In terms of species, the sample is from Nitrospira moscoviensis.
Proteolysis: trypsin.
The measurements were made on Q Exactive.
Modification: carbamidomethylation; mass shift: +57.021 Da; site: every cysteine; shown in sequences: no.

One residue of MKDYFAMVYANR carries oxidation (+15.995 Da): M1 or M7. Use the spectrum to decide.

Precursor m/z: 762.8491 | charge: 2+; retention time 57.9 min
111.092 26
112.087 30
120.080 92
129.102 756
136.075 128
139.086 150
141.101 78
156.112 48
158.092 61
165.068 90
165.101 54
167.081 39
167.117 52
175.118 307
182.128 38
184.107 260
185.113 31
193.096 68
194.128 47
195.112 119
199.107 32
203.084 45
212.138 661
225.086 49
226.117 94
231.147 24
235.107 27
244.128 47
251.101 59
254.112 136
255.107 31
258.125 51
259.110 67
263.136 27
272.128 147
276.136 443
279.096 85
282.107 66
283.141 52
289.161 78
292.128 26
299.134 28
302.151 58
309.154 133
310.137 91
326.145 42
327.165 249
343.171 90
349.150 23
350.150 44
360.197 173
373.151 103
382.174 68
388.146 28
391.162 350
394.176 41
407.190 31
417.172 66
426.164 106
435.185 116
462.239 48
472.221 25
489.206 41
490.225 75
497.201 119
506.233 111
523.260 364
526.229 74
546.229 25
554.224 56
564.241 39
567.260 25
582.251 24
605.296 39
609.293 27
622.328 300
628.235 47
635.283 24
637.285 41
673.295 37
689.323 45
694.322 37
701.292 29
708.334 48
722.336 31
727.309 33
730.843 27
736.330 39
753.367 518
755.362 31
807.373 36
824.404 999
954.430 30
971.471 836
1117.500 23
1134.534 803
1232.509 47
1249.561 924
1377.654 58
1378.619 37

The observation of y7 at 824.404, y8 at 971.471 and y10 at 1249.561 is consistent with M1 and inconsistent with M7. Answer: M1 (M(ox)KDYFAMVYANR).

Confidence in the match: very strong
Peaks accounted for:
112.09 immonium R-NH3
120.08 immonium F
136.08 immonium Y
158.09 y1-NH3
175.12 y1
203.08 internal-AM
212.14 b2-CH4SO
235.11 internal-YA
244.13 internal-KD
251.10 internal-DY-CO
258.13 b2-H2O
259.11 b2-NH3
263.14 internal-VY
276.14 b2
279.10 internal-DY
289.16 y2
302.15 internal-AMV
327.17 b3-CH4SO
343.17 y3-NH3
349.15 internal-YAN
350.15 internal-FAM
360.20 y3
373.15 b3-H2O
382.17 internal-YFA
391.16 b3
394.18 internal-MVY
407.19 internal-KDY
426.16 internal-DYF
490.23 b4-CH4SO
497.20 internal-DYFA
506.23 y4-NH3
523.26 y4
526.23 a4
554.22 b4
605.30 y5-NH3
622.33 y5
673.30 a5
701.29 b5
708.33 b6-CH4SO
753.37 y6
807.37 y7-NH3
824.40 y7
971.47 y8
1117.50 y9-NH3
1134.53 y9
1249.56 y10
1377.65 y11